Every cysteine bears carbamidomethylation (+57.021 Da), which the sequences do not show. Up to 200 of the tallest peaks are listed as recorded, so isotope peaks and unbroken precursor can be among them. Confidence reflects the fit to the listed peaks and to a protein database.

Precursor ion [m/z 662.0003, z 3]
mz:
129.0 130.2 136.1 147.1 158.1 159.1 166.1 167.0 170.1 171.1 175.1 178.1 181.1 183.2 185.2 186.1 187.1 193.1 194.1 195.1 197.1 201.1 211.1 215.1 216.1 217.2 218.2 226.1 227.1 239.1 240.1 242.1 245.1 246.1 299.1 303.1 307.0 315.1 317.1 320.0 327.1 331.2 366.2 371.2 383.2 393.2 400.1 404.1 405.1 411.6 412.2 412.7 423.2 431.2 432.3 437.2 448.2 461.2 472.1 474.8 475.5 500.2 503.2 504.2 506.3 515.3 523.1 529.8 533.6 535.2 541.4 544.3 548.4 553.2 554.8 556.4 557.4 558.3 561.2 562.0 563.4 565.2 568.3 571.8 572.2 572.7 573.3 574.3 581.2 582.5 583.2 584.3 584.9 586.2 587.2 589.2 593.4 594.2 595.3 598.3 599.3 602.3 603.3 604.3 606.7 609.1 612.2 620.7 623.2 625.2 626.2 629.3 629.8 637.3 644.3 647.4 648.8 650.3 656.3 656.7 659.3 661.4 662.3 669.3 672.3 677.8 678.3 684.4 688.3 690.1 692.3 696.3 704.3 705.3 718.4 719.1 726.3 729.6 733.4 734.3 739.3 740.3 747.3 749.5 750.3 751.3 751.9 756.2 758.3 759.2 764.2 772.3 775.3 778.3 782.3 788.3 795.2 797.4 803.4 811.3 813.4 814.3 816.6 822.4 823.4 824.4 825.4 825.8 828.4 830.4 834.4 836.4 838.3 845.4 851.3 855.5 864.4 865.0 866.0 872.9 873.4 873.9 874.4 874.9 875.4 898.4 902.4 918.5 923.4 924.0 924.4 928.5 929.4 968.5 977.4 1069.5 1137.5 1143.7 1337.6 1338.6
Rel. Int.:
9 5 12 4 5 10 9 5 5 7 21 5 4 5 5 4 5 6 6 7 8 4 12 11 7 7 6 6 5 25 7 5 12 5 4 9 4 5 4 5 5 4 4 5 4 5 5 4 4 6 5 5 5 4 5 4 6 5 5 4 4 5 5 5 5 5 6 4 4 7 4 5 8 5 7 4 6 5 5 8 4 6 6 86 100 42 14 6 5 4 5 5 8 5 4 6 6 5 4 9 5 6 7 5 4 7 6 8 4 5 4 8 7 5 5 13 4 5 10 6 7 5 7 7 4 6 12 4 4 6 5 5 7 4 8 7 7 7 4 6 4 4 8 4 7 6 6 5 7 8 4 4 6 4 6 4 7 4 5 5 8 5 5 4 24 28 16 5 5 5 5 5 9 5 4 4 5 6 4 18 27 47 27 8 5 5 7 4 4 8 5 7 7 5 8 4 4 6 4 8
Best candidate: HTPFFPN[Deamidated]YRPQFYIR (confidence 90%)
Modifications: deamidation on N7 | Molecular formula: C97H130N24O22 | Monoisotopic mass: 1982.9792 Da | Intensity explained: 18% | Backbone bonds with an ion: 8 of 14 | Protein's organism: Trichodesmium erythraeum | Order taken from the database: H1-T2, P3-F5, Y8-R9, F12-I14
Peak annotations:
- imm. Y, 136.1
- y1, 175.1
- a2, 211.1
- b2, 239.1
- y8++, 571.8
- y4, 598.3
- y9++, 629.3
- prec-H2O+++, 656.3
- y10++, 678.3
- y5, 726.3
- y6, 823.4
- y13++, 873.9

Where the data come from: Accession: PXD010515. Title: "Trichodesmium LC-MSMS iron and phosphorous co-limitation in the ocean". Sample organism: Trichodesmium erythraeum IMS101. Proteins extracted, embedded in polyacrylamide tube gel, reduced, alkylated, trypsin digested, peptides extracted; label-free LC-MS/MS on Orbitrap Fusion. Sample conditions: strain: IMS101. Cleaved with trypsin. Recorded on Orbitrap Fusion. Expect fragment mass errors of up to 0.5 m/z.